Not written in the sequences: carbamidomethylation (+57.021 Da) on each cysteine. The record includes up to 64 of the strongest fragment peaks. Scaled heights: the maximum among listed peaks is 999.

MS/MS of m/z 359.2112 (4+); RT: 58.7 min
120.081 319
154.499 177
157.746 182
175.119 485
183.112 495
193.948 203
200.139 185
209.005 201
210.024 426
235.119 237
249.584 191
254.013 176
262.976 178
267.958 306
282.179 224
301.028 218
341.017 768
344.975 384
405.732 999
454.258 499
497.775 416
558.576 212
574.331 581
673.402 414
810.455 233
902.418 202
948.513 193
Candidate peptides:
1. LNLVSPHVAAEKR, probability 99%
PTMs: none
Molecular formula: C63H108N20O18
Precursor error: +0.5 ppm
Matched intensity: 44%
Backbone bonds with an ion: 6 of 12
What each peak is: 175.12 y1, 200.14 a2, 235.12 int(PH), 405.73 y7^2, 454.26 y8^2, 497.78 y9^2, 574.33 y5, 673.40 y6, 810.46 y7

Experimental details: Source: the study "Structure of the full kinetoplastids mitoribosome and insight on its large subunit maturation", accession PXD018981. Species in the dataset: Leishmania tarentolae and Trypanosoma cruzi cruzi. The sample was digested using trypsin. Analysis was carried out on Q Exactive.